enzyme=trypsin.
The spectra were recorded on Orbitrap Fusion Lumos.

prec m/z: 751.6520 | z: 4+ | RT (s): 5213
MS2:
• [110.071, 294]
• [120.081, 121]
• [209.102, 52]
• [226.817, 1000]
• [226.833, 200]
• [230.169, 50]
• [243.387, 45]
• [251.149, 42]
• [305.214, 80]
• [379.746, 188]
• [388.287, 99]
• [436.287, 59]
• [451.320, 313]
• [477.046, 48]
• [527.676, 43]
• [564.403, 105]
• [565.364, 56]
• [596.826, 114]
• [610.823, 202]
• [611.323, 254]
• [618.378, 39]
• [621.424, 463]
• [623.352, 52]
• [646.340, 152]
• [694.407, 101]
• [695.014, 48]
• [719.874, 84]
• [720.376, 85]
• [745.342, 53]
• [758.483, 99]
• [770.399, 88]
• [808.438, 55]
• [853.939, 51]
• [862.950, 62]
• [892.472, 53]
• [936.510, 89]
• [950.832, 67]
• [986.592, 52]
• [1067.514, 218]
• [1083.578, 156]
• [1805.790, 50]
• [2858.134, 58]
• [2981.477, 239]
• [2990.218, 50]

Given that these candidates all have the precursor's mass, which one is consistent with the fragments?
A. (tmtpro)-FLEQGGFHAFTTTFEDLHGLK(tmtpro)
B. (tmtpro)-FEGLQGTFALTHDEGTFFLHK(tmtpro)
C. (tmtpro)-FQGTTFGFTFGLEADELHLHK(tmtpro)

(A)

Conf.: almost certain, 99%
Explained peaks: {"y1": 451.320, "y2": 564.403, "y3": 621.424, "y4": 758.483, "y4++": 379.746, "y5++": 436.287, "y6": 986.592, "y13++": 892.472, "b2": 565.364, "b3": 694.407, "b6": 936.510, "b7": 1083.578, "b8++": 610.823, "b9++": 646.340, "b10++": 719.874, "b11++": 770.399, "HA internal": 209.102, "LH internal": 251.149, "immonium H": 110.071, "immonium F": 120.081, "intact tag": 305.214, "b8++ 13C": 611.323, "b10++ 13C": 720.376}